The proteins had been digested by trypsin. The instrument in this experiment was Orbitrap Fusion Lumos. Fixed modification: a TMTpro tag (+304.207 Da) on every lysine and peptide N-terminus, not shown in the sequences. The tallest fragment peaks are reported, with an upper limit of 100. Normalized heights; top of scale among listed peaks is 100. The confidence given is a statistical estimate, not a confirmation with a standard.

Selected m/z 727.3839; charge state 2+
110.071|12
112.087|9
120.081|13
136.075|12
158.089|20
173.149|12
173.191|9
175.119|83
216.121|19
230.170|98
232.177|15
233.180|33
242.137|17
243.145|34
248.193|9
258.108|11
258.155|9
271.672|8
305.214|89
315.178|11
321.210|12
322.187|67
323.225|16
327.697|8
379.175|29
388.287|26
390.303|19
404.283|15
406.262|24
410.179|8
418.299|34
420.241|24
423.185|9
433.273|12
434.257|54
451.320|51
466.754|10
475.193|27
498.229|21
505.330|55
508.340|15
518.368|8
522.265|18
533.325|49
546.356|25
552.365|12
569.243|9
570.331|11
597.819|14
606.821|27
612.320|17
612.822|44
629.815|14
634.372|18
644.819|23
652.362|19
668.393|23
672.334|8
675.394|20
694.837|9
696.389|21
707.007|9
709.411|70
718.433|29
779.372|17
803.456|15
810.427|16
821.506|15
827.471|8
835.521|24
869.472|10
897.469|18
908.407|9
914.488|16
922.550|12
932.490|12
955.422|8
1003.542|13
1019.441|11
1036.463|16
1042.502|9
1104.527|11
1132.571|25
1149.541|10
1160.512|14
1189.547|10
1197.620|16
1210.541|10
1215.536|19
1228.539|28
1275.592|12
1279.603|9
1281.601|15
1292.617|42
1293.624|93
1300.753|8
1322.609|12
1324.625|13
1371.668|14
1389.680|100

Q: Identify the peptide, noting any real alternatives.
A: LQEQEAEFR [99%]

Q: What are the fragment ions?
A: 112.087 is imm R-NH3 | 120.081 is imm F | 175.119 is y1+ | 305.214 is cleaved tag | 322.187 is y2+ | 390.303 is a1+ | 418.299 is b1+ | 518.368 is a2+ | 522.265 is y4+ | 546.356 is b2+ | 675.394 is b3+ | 779.372 is y6+ | 803.456 is b4+ | 908.407 is y7+ | 914.488 is b5-H2O+ | 932.490 is b5+ | 1003.542 is b6+ | 1019.441 is y8-NH3+ | 1036.463 is y8+ | 1132.571 is b7+